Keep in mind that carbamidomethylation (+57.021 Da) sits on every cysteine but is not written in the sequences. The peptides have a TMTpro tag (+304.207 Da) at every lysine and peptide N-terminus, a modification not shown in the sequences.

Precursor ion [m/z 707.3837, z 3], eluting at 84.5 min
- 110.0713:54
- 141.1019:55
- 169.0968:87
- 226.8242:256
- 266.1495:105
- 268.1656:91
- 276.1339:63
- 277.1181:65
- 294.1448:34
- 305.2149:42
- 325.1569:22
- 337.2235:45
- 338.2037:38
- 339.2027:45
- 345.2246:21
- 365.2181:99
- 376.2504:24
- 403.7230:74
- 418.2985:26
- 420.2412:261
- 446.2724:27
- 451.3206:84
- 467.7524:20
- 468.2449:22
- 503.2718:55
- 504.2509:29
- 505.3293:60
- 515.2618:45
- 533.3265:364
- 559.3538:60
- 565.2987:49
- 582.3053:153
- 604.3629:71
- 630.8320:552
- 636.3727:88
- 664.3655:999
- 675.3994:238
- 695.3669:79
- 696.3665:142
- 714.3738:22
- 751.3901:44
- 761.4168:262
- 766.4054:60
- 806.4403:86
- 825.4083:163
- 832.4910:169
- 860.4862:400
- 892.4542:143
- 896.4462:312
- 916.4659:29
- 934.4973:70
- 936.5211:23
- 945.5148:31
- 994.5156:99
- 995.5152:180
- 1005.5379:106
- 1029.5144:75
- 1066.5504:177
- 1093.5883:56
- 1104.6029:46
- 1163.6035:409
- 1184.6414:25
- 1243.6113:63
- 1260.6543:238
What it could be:
#1 DLMPVPPAVAEYSTGLR - confident
Modifications: only the fixed ones
Elemental formula: C89[13C]7H155N21[15N]2O28S
Precursor mass error: -0.7 ppm
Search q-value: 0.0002
Order not shown by the fragments: Y12-S13, G15-R17
Interpreted peaks:
345.2246	y3
446.2724	y4
696.3665	y6
825.4083	y7
896.4462	y8
995.5152	y9
1066.5504	y10
1163.6035	y11
582.3053	y11++
1260.6543	y12
630.8320	y12++
420.2412	b1
533.3265	b2
664.3655	b3
761.4168	b4
860.4862	b5
505.3293	a2
636.3727	a3
832.4910	a5
141.1019	int. PA-CO
169.0968	int. PA
266.1495	int. PPA
268.1656	int. PAV
339.2027	int. PAVA
365.2181	int. VPPA
468.2449	int. PAVAE
565.2987	int. PPAVAE
305.2149	intact tag

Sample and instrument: Digestion of the proteins employed trypsin. Instrument: Orbitrap Fusion Lumos.